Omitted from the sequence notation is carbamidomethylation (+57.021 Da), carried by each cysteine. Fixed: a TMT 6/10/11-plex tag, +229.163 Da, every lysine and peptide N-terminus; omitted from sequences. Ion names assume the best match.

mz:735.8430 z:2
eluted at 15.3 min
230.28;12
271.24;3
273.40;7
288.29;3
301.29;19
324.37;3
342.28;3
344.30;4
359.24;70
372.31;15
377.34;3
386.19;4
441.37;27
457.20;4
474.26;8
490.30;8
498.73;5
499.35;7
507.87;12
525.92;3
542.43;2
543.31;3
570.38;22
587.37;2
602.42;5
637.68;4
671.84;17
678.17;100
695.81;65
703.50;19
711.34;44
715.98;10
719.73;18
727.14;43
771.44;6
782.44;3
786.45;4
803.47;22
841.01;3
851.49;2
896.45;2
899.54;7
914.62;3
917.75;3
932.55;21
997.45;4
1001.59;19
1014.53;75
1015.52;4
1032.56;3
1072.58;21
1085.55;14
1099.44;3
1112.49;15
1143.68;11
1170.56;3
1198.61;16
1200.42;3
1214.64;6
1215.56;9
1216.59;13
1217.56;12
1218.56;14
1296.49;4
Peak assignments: 288.29 y_2 +LR, 359.24 y_3 +A, 474.26 y_4 +D, 602.42 y_5 +Q, 803.47 y_7 +NS, 932.55 y_8 +E, 1099.44 y_9 +S(+79.97), 1170.56 y_10 +A, 301.29 b_1 +A, 372.31 b_2 +A, 782.44 b_5 +S(+79.97)EN, 997.45 b_7 +SQ, 1112.49 b_8 +D, 1296.49 b_10 +AL, 271.24 y_2-NH3, 342.28 y_3-NH3, 786.45 y_7-NH3, 914.62 y_8-H2O, 1001.59 y_9-H3PO4, 1072.58 y_10-H3PO4, 441.37 b_3-H3PO4, 570.38 b_4-H3PO4, 771.44 b_6-H3PO4, 851.49 b_6-H2O, 899.54 b_7-H3PO4, 1014.53 b_8-H3PO4, 1085.55 b_9-H3PO4, 1198.61 b_10-H3PO4, 273.40 a_1, 344.30 a_2, 727.14 parent-H2O++, 1015.52 b_8-H3PO4 isotope
Proposed sequence: AAS(+79.97)ENSQDALR [very strong, 99%]
Modified residues: phosphorylation on S3 | Molecular formula: C53[13C]4H97N17[15N]O25P | Precursor mass error: +0.0 ppm | Matched intensity: 53% | Protein match: DNA-binding protein Ikaros (IKZF1, Q13422) | Precursor neutral mass: 1469.671 Da | Stretches of unproven order: none

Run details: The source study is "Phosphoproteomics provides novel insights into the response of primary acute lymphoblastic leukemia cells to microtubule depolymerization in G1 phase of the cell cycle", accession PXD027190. Species of origin: Homo sapiens. Recorded for this sample: strain: ALL-5 primary acute lymphoblastic leukemia cells; material: cells (G1 phase, elutriated); health: acute lymphoblastic leukemia; medium: Iscove's Modified Dulbecco's Medium with supplements; extract: phosphopeptide enriched (TiO2 and Fe-NTA). The proteins underwent trypsin digestion. Mass spectrometer: Orbitrap Fusion Lumos. Fragment tolerance: 0.5 m/z.